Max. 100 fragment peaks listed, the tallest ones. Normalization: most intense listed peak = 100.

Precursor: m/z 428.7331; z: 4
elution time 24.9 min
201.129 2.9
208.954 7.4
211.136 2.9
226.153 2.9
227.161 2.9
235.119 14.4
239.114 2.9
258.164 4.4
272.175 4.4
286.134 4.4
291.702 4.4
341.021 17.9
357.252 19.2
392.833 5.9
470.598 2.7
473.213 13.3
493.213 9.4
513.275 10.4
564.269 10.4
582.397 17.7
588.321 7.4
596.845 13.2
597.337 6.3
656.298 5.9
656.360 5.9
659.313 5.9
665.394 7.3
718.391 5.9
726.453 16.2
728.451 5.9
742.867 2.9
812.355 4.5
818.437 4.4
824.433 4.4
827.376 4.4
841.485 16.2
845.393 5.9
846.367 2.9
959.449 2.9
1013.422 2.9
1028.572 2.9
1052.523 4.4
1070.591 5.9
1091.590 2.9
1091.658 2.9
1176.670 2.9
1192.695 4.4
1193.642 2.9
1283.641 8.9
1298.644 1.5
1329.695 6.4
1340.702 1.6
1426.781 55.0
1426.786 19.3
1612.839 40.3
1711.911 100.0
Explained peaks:
357.252: y3+ +PLK
582.397: y5+ +PK
291.702: y5++
726.453: y7+ +GS
841.485: y8+ +D
596.845: y11++ +THL
1426.781: y13+ +PH
1612.839: y15+ +GE
286.134: b3+ +VGE
588.321: y11-NH3++
656.360: y12-H2O++
1711.911: parent+
Leading candidate: VGEPHTHLDGSPKPLK
Est. probability: 90%
Other candidates: none
Bond coverage: 7 of 15; Observed mass: 1710.903 Da; Residues the ladder does not order: G2-E3, P4-H5, T6-L8, G10-S11, P12-K13, P14-K16

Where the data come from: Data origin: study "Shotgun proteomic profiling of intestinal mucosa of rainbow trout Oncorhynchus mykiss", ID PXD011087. The sample was sourced from Oncorhynchus mykiss. Digested with trypsin. The peptides were measured on TripleTOF 5600.